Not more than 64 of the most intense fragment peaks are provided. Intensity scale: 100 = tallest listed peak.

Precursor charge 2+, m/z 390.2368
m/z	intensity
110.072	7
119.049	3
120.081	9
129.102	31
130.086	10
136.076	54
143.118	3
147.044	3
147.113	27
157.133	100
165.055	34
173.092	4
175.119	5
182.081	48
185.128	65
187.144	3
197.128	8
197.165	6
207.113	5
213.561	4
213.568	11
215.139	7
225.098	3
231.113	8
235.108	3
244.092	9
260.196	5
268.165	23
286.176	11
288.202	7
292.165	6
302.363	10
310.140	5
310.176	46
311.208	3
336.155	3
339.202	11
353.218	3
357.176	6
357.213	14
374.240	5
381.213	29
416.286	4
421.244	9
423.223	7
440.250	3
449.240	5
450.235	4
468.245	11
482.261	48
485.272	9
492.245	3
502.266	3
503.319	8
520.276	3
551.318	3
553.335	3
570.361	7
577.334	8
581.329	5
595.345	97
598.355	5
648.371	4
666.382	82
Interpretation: LALTAYK
Confidence in the match: confident
Next best: none in contention
Modifications: none
Matched intensity: 70%
Bond coverage: 6 of 6
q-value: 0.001
Precursor neutral mass: 778.459 Da
Order taken from the database: none
Peak identities: 147.113 -> y1; 310.176 -> y2; 381.213 -> y3; 482.261 -> y4; 595.345 -> y5; 666.382 -> y6; 185.128 -> b2; 129.102 -> y1-H2O; 130.086 -> y1-NH3; 292.165 -> y2-H2O; 577.334 -> y5-H2O; 648.371 -> y6-H2O; 157.133 -> a2; 173.092 -> int TA; 187.144 -> int LT-CO; 197.128 -> int LT-H2O; 207.113 -> int AY-CO; 215.139 -> int LT; 235.108 -> int AY; 268.165 -> int ALT-H2O; 286.176 -> int ALT; 336.155 -> int TAY; 357.213 -> int ALTA; 449.240 -> int LTAY; 136.076 -> imm. Y

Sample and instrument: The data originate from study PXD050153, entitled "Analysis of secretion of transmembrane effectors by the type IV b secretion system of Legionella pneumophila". Species sampled: Legionella pneumophila. The protease here was trypsin. Mass spectrometer: Q Exactive. Fragmentation method: HCD.